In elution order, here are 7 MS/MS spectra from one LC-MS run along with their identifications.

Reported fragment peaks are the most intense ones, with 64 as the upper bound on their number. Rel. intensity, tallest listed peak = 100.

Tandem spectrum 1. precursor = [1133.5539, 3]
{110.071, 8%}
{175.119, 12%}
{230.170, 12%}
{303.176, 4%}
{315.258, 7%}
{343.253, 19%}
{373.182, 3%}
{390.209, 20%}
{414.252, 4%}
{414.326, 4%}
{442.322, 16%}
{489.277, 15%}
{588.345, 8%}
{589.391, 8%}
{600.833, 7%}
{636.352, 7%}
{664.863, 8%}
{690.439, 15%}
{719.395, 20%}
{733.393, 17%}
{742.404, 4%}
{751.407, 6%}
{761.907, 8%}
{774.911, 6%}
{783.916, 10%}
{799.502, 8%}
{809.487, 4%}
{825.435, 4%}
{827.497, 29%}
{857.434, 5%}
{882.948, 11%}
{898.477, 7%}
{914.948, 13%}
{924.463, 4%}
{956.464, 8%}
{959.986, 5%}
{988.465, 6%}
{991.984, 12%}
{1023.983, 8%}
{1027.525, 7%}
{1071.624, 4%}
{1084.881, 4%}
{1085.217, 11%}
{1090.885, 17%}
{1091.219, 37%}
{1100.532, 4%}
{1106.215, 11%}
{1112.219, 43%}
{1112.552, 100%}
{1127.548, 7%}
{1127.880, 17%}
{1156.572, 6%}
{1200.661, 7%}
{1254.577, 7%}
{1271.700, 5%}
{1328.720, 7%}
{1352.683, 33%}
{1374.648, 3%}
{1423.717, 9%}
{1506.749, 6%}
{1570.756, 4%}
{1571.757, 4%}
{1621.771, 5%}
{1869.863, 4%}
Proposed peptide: [TMT6plex]-LVFTHPFEAGHTM[Oxidation]DM[Oxidation]APVEEFYVVSQR
Posterior probability: 0.99
Chemical formula: C151[13C]4H229N36[15N]O45S2 | From protein: DUF4198 domain-containing protein (DQK91_18590, A0A6P1ZCS2) | Protein's organism: Oceanidesulfovibrio marinus | Observed mass: 3397.640 Da
Fragment matches: imm. H = 110.071 | y1 = 175.119 | cleaved tag = 230.170 | y2 = 303.176 | a1 = 315.258 | b1 = 343.253 | y3-NH3 = 373.182 | y3 = 390.209 | b5 2+ = 414.252 | a2 = 414.326 | b2 = 442.322 | y4 = 489.277 | y5 = 588.345 | b3 = 589.391 | b8 2+ = 600.833 | b9 2+ = 636.352 | b10 2+ = 664.863 | b4 = 690.439 | b11 2+ = 733.393 | y6 = 751.407 | b12-H2O 2+ = 774.911 | b12 2+ = 783.916 | a5 = 799.502 | b5-H2O = 809.487 | b5 = 827.497 | b13 2+ = 857.434 | y7 = 898.477 | b14 2+ = 914.948 | b15 2+ = 988.465 | b16 2+ = 1023.983 | y8 = 1027.525 | b7 = 1071.624 | precursor-CH4SO 3+ = 1112.219 | precursor-CH4SO 3+ iso1 = 1112.552 | precursor-H2O 3+ = 1127.548 | precursor-NH3 3+ = 1127.880 | y9 = 1156.572 | b8 = 1200.661 | b9 = 1271.700 | b10 = 1328.720 | y11 = 1352.683 | y12 = 1423.717 | y13-CH4SO = 1506.749 | y13 = 1570.756 | y13 iso1 = 1571.757 | y16-CH4SO = 1869.863

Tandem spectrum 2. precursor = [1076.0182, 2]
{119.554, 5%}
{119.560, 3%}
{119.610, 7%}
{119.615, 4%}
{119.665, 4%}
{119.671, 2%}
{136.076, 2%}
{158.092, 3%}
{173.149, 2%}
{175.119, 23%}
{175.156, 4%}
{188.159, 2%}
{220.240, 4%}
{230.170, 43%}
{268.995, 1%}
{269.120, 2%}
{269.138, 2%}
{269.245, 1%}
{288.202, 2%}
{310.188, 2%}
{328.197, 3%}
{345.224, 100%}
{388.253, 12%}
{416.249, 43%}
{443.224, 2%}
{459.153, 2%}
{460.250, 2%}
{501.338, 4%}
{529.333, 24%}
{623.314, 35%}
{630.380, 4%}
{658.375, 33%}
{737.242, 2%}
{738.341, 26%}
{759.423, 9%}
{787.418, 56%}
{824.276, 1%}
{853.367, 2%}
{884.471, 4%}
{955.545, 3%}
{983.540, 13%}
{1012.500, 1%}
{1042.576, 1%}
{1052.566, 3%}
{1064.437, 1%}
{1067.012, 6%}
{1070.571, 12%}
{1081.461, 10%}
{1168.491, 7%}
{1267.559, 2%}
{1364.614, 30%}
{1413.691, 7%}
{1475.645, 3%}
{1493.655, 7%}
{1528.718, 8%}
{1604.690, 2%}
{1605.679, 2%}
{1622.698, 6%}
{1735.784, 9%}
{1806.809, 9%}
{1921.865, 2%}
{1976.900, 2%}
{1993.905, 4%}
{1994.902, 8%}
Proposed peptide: [TMT6plex]-WLEEPVSPMDDYDGLR
Posterior probability: 0.99
Chemical formula: C93[13C]4H144N21[15N]O31S | Observed mass: 2150.022 Da
Fragment matches: imm. Y = 136.076 | y1-NH3 = 158.092 | y1 = 175.119 | cleaved tag = 230.170 | y2 = 288.202 | y3-NH3 = 328.197 | y3 = 345.224 | a1 = 388.253 | b1 = 416.249 | y4-NH3 = 443.224 | int(PMDD) = 459.153 | y4 = 460.250 | a2 = 501.338 | b2 = 529.333 | y5 = 623.314 | a3 = 630.380 | b3 = 658.375 | int(PMDDYD) = 737.242 | y6 = 738.341 | a4 = 759.423 | b4 = 787.418 | y7 = 853.367 | b5 = 884.471 | a6 = 955.545 | b6 = 983.540 | a7 = 1042.576 | b7-H2O = 1052.566 | y9-NH3 = 1064.437 | precursor-H2O 2+ = 1067.012 | b7 = 1070.571 | y9 = 1081.461 | y10 = 1168.491 | y11 = 1267.559 | y12 = 1364.614 | b10 = 1413.691 | y13-H2O = 1475.645 | y13 = 1493.655 | b11 = 1528.718 | y14-H2O = 1604.690 | y14-NH3 = 1605.679 | y14 = 1622.698 | y15 = 1735.784 | b13 = 1806.809 | b15 = 1976.900

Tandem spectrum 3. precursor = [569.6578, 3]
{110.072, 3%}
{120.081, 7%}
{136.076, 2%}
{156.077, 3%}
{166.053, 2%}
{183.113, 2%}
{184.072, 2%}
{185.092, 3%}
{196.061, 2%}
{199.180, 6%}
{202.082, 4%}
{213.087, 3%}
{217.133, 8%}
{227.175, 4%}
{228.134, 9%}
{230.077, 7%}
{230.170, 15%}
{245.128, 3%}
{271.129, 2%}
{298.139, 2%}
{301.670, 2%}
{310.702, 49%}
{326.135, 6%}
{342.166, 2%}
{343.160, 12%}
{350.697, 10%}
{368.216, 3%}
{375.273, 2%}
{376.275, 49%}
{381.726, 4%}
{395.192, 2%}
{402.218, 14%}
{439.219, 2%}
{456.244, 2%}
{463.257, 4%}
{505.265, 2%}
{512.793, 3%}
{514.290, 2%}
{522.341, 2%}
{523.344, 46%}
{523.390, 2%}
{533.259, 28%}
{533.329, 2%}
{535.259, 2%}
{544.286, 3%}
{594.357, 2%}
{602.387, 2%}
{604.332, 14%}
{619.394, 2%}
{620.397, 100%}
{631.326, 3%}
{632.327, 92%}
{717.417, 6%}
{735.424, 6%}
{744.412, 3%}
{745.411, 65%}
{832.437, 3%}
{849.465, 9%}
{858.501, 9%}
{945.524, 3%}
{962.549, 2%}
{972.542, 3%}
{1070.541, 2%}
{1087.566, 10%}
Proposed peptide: [TMT6plex]-GDMVILNDPFK[TMT6plex]
Posterior probability: 0.99
Chemical formula: C72[13C]8H129N15[15N]2O21S | Observed mass: 1705.952 Da
Fragment matches: imm. F = 120.081 | int(DP-CO) = 185.092 | int(IL-CO) = 199.180 | int(ND-CO) = 202.082 | int(DP) = 213.087 | int(PF-CO) = 217.133 | int(IL) = 227.175 | int(LN) = 228.134 | int(ND) = 230.077 | cleaved tag = 230.170 | int(PF) = 245.128 | y3 2+ = 310.702 | int(LND) = 343.160 | y4 2+ = 368.216 | y1 = 376.275 | b2 = 402.218 | int(ILND) = 456.244 | a3 = 505.265 | y2 = 523.344 | b3 = 533.259 | y3-H2O = 602.387 | a4 = 604.332 | y3 = 620.397 | b4 = 632.327 | y4-H2O = 717.417 | y4 = 735.424 | b5 = 745.411 | y5-NH3 = 832.437 | y5 = 849.465 | b6 = 858.501 | y6-NH3 = 945.524 | y6 = 962.549 | b7 = 972.542 | b8-NH3 = 1070.541 | b8 = 1087.566

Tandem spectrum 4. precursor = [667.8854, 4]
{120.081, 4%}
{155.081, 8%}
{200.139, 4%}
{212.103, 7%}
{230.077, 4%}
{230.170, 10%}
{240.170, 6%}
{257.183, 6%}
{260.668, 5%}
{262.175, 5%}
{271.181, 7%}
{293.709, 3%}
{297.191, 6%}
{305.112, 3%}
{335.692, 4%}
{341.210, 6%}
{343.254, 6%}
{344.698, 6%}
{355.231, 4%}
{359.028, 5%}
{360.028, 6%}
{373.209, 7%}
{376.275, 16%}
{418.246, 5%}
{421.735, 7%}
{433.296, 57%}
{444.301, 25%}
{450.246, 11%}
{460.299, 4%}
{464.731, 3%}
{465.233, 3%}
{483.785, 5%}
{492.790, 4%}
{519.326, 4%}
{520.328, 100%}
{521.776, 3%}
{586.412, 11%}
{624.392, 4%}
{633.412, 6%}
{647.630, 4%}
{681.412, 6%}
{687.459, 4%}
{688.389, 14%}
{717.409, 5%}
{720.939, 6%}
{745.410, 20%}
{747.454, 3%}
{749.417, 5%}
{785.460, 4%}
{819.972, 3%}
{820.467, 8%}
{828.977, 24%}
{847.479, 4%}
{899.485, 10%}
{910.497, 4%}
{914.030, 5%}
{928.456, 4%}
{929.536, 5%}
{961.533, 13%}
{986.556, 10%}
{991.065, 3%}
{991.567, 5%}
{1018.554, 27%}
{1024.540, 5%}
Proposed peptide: [TMT6plex]-LTPM[Oxidation]GPGISELRPVLDNLSGK[TMT6plex]
Posterior probability: 0.99
Chemical formula: C112[13C]8H204N28[15N]2O35S | From protein: OmpA-like domain-containing protein (DQK91_12675, A0A6P1ZG84) | Protein's organism: Oceanidesulfovibrio marinus | Observed mass: 2667.512 Da
Fragment matches: int(GP) = 155.081 | int(GPG) = 212.103 | int(DN) = 230.077 | cleaved tag = 230.170 | y3 2+ = 260.668 | b1 = 343.254 | y1 = 376.275 | y2 = 433.296 | b2 = 444.301 | y3 = 520.328 | b4-CH4SO = 624.392 | y4 = 633.412 | b5-CH4SO = 681.412 | b4 = 688.389 | y11 2+ = 720.939 | b5 = 745.410 | y5 = 747.454 | b12 2+ = 749.417 | y12 2+ = 785.460 | y13-H2O 2+ = 819.972 | y13-NH3 2+ = 820.467 | y13 2+ = 828.977 | b14 2+ = 847.479 | b7 = 899.485 | y15 2+ = 914.030 | b16 2+ = 961.533 | y17 2+ = 991.065 | y17 2+ iso1 = 991.567 | b17 2+ = 1018.554

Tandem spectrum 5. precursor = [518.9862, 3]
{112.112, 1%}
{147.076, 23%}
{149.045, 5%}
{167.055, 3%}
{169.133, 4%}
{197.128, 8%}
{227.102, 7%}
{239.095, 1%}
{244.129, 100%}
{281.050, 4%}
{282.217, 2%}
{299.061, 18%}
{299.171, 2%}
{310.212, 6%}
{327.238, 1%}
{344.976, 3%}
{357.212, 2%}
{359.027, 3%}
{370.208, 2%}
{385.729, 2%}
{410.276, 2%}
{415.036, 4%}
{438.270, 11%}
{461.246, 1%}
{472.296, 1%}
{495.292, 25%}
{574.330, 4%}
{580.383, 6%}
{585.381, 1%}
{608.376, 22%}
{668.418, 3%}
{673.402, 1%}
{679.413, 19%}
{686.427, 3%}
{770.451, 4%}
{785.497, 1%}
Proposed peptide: [TMT6plex]-LELTVPVLTQGR
Posterior probability: 0.90
Chemical formula: C67[13C]4H124N17[15N]O20 | Observed mass: 1553.937 Da
Fragment matches: y7 2+ = 385.729 | y4 = 461.246 | b2 = 472.296 | y5 = 574.330 | b3 = 585.381 | b4-H2O = 668.418 | y6 = 673.402 | b4 = 686.427 | y7 = 770.451 | b5 = 785.497

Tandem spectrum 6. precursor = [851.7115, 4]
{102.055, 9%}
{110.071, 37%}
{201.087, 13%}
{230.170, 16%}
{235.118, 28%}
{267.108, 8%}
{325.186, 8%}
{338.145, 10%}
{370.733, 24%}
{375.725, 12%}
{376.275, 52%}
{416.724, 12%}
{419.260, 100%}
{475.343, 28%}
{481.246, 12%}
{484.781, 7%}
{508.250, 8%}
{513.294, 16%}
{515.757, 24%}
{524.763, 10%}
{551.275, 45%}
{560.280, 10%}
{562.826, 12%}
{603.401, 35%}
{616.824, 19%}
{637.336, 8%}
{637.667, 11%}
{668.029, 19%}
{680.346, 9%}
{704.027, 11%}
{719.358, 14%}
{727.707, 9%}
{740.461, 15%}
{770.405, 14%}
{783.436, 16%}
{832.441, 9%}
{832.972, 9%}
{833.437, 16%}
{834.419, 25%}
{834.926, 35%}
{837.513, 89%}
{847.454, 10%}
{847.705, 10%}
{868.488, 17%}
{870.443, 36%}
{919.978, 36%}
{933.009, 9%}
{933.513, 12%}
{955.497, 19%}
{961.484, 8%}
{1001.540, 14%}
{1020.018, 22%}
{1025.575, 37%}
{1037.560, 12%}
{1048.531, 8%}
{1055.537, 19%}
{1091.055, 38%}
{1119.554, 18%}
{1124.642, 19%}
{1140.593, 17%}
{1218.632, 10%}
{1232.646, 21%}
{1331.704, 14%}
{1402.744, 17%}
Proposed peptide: [TMT6plex]-MGTAEIESALVAHEAVAEAAVVGMPHQVK[TMT6plex]
Posterior probability: 0.99
Chemical formula: C143[13C]8H249N37[15N]2O45S2 | From protein: Acetyl-coenzyme A synthetase (acs, A0ABX6NI47) | Protein's organism: Oceanidesulfovibrio marinus | Observed mass: 3402.817 Da
Fragment matches: imm. E = 102.055 | imm. H = 110.071 | int(AE) = 201.087 | cleaved tag = 230.170 | int(PH) = 235.118 | int(HE) = 267.108 | int(AHE) = 338.145 | y4 2+ = 370.733 | y1 = 376.275 | y5 2+ = 419.260 | y2 = 475.343 | y6 2+ = 484.781 | y7 2+ = 513.294 | y8 2+ = 562.826 | y3 = 603.401 | y17 3+ = 668.029 | b5 = 719.358 | y4 = 740.461 | b13 2+ = 770.405 | y13 2+ = 783.436 | b6 = 832.441 | y14 2+ = 832.972 | b14 2+ = 834.926 | y5 = 837.513 | precursor-NH3 4+ = 847.454 | precursor-NH3 4+ iso1 = 847.705 | y15 2+ = 868.488 | b15 2+ = 870.443 | b16 2+ = 919.978 | y16 2+ = 933.009 | y16 2+ iso1 = 933.513 | b17 2+ = 955.497 | b7 = 961.484 | y17 2+ = 1001.540 | b18 2+ = 1020.018 | y7 = 1025.575 | b19 2+ = 1055.537 | b20 2+ = 1091.055 | b9 = 1119.554 | y8 = 1124.642 | b21 2+ = 1140.593 | b23 2+ = 1218.632 | b10 = 1232.646 | b11 = 1331.704 | b12 = 1402.744

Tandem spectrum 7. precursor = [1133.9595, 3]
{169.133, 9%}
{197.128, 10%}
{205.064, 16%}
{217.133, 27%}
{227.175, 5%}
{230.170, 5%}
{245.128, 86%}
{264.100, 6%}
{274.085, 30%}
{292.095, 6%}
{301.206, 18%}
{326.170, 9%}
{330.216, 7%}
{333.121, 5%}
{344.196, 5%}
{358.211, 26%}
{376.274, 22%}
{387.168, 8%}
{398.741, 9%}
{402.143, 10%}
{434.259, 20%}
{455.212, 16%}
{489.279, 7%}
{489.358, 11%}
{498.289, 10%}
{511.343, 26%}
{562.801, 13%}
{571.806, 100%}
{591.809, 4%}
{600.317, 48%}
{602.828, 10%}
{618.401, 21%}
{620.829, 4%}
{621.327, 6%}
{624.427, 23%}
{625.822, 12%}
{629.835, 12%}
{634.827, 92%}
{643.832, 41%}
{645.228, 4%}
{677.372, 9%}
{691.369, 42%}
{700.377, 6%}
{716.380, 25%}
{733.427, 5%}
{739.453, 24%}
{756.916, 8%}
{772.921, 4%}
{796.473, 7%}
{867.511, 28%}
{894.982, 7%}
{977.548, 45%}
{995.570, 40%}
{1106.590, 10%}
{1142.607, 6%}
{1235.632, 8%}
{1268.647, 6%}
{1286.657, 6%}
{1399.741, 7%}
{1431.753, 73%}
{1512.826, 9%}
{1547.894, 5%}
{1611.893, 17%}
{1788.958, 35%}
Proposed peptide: [TMT6plex]-APILDGAQM[Oxidation]GSLLVPFIPVEEPFDEIK[TMT6plex]
Posterior probability: 0.99
Chemical formula: C152[13C]8H253N31[15N]2O45S | From protein: Dissimilatory-type sulfite reductase subunit alpha (dsrA, A0A6P1ZMT0) | Protein's organism: Oceanidesulfovibrio marinus | Observed mass: 3398.857 Da
Fragment matches: int(VP-CO) = 169.133 | int(VP) = 197.128 | int(M[Oxidation]G) = 205.064 | int(PF-CO) = 217.133 | int(IL) = 227.175 | cleaved tag = 230.170 | int(PF) = 245.128 | int(M[Oxidation]GS-H2O) = 274.085 | int(M[Oxidation]GS) = 292.095 | b1 = 301.206 | int(PVE) = 326.170 | int(QM[Oxidation]G) = 333.121 | int(VPF) = 344.196 | y4-H2O 2+ = 358.211 | y1 = 376.274 | int(PVEE) = 455.212 | y6 2+ = 489.279 | y2 = 489.358 | b3 = 511.343 | y3 = 618.401 | b4 = 624.427 | y10 2+ = 716.380 | y4 = 733.427 | b5 = 739.453 | y11 2+ = 772.921 | b6 = 796.473 | b7 = 867.511 | y13 2+ = 894.982 | y6 = 977.548 | b8 = 995.570 | y7 = 1106.590 | b9 = 1142.607 | y8 = 1235.632 | b11-H2O = 1268.647 | b11 = 1286.657 | b12 = 1399.741 | y10 = 1431.753 | b13 = 1512.826 | b14-CH4SO = 1547.894 | b14 = 1611.893 | y13 = 1788.958

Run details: The origin of the sample is Oceanidesulfovibrio marinus. The sample: run type: fraction series; strain: CS1; material: cells. The enzyme used for digestion was trypsin. Instrument: Q Exactive Plus, HCD.